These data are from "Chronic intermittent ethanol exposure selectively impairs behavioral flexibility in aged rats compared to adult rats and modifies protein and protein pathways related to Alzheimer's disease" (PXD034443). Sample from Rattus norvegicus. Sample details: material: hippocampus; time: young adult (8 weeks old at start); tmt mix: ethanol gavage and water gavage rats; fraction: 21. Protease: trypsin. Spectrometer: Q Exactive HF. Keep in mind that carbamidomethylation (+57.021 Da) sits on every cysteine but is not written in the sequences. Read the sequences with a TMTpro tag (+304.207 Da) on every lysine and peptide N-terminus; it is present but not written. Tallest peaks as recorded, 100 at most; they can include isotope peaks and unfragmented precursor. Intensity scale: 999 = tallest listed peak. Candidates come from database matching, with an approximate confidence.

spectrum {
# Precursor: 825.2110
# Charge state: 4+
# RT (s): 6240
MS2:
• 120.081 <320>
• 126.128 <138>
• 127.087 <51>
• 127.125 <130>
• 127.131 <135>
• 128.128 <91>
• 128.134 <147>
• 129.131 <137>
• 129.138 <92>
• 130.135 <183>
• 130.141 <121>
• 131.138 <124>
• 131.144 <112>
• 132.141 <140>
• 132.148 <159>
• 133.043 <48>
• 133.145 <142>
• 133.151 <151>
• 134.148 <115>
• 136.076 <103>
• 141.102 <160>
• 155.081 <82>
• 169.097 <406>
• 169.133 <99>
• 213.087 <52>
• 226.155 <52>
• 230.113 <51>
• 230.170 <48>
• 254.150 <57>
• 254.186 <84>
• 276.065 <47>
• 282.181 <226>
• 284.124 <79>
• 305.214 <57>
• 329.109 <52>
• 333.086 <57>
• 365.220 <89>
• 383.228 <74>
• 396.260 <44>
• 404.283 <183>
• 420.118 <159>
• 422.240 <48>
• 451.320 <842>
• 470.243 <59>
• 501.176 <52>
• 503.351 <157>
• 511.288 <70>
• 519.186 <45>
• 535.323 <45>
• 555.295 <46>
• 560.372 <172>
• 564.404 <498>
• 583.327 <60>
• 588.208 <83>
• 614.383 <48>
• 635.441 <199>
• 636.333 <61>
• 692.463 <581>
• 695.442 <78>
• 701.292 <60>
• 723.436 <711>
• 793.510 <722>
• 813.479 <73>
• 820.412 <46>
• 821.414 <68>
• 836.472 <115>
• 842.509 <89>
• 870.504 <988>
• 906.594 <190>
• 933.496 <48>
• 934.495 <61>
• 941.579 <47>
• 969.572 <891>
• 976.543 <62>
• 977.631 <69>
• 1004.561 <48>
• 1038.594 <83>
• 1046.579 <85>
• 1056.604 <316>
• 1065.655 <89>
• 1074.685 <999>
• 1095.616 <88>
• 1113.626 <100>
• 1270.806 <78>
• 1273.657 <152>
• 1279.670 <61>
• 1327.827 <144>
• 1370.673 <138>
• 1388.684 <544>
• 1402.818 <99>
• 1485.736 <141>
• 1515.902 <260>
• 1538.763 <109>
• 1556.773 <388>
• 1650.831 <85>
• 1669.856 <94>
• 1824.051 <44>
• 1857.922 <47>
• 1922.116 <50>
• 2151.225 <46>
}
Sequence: VVGYFVSGCDPAIMGIGPVPAITGALK
Probability: 99%
Mods: only the fixed ones; Theoretical neutral mass: 3296.8162 Da; Mass error: -0.4 ppm; Matched intensity: 87%; From protein: 3-ketoacyl-CoA thiolase, mitochondrial (Acaa2, P13437); Residues: 279-305; Species: Rattus norvegicus; Precursor neutral mass: 3296.815 Da
Peak assignments: y8 (1074.69) | b5 (870.50) | b6 (969.57) | y1 (451.32) | y5 (793.51) | b4 (723.44) | y4 (692.46) | b10 (1388.68) | y2 (564.40) | internal PA (169.10) | b12 (1556.77) | immonium F (120.08) | b7 (1056.60) | internal PAI (282.18) | y3 (635.44) | y6 (906.59) | reporter ion (130.14) | b1 (404.28) | b3 (560.37) | internal PA-28 (141.10) | reporter ion (132.15) | internal SGCD (420.12) | b2 (503.35) | b9 (1273.66) | reporter ion (133.15) | reporter ion (128.13) | y11 (1327.83) | reporter ion (133.15) | b11 (1485.74) | reporter ion (132.14) | b10-18 (1370.67) | reporter ion (126.13) | reporter ion (129.13) | reporter ion (127.13) | reporter ion (127.13) | reporter ion (131.14) | reporter ion (130.14) | reporter ion (134.15) | reporter ion (131.14) | b12-18 (1538.76) | immonium Y (136.08) | b8 (1113.63) | b13 (1669.86) | reporter ion (129.14) | reporter ion (128.13) | internal PVPA (365.22) | a5 (842.51) | b8-18 (1095.62) | b7-18 (1038.59) | internal GP (155.08) | internal DPA (284.12) | y10 (1270.81) | a4 (695.44) | internal PAIT (383.23) | internal PAITGA (511.29) | y7 (977.63) | internal PAIMGI (583.33) | internal PAIMG (470.24) | internal GCD (333.09) | intact tag (305.21) | internal GPV (254.15) | internal DP (213.09) | internal GP-28 (127.09) | internal TGA (230.11) | immonium C(cam) (133.04) | b15 (1857.92) | a6 (941.58) | internal CD (276.07)